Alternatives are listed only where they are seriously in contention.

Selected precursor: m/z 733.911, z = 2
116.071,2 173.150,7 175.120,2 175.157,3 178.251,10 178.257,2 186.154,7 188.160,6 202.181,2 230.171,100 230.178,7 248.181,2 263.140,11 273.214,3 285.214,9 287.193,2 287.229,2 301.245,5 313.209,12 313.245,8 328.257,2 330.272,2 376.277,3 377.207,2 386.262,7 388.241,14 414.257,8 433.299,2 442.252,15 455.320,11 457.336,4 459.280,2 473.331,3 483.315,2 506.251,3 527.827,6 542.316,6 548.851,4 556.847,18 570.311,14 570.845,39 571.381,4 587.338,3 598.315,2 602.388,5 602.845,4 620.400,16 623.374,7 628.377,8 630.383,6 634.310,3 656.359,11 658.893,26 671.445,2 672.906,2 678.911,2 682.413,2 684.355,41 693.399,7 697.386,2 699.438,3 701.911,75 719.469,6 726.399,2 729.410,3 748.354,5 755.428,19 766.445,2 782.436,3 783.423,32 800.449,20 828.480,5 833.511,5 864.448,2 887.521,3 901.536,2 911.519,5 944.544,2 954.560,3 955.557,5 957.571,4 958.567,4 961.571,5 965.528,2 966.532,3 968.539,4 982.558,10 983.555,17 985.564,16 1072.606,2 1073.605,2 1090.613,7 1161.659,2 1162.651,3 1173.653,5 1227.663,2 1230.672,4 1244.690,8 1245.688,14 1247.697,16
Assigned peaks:
230.171,tag ion
263.140,y2
377.207,b1
442.252,b2-64
506.251,b2
570.311,b3-64
602.388,y3-18
602.845,b6^2
620.400,y3
634.310,b3
684.355,b4-64
701.911,precursor-64^2
719.469,y4
748.354,b4
783.423,b5-64
833.511,y5
944.544,y6-17
961.571,y6
1072.606,y7-18
1073.605,y7-18 isotope
1090.613,y7
Proposed sequence: [TMT6plex]-M[Oxidation]EQNVK[TMT6plex]PF - 85%
Monoisotopic mass: 1465.8005 Da
Share of listed intensity explained: 42%
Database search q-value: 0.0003
From protein: Uncharacterized protein (Dhaf_0837, B8FX14)
Protein positions: 1-8
Observed mass: 1465.807 Da
Order not fixed by the main ion series: P7-F8

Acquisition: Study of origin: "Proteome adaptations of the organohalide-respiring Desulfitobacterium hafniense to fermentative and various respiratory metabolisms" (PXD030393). This sample is of Desulfitobacterium hafniense DCB-2 origin. Recorded for this sample: strain: DCB-2; material: cells; extract: OFF-Gel peptide fraction; fraction: 06. The digesting enzyme was trypsin. MS/MS on Orbitrap Fusion Lumos, fragmentation by HCD.